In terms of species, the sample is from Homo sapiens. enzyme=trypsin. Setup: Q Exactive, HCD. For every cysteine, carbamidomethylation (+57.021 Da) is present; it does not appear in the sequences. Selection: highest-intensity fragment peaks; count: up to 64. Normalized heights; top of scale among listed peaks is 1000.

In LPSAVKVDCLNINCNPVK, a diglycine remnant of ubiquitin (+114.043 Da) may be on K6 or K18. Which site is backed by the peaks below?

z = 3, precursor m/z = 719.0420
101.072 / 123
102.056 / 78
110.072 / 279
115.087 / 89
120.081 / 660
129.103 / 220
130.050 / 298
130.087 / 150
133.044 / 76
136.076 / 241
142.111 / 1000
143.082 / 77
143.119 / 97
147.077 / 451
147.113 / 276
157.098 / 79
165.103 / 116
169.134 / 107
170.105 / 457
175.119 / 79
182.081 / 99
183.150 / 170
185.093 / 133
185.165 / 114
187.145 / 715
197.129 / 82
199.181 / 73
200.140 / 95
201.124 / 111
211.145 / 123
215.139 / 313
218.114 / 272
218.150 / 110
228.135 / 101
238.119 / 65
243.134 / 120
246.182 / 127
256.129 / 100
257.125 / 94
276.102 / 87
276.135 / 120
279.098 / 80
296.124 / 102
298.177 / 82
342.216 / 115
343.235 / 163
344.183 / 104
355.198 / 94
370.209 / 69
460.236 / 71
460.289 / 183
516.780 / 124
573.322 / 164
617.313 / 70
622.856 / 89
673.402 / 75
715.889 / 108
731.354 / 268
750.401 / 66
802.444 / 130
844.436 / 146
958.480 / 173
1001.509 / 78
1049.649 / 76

y1 at 147.113, y3 at 343.235 and y7 at 844.436 will fit K6 but will not fit K18. It is on K6, making the peptide LPSAVK[+114.0429]VDCLNINCNPVK.

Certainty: confident
Peak labels: y1 (147.11); y2 (246.18); y3 (343.24); y5 (617.31); y6 (731.35); y7 (844.44); y8 (958.48); b2 (211.15); b3 (298.18); y1-H2O (129.10); y1-NH3 (130.09); a2 (183.15); imm(C(cam)) (133.04)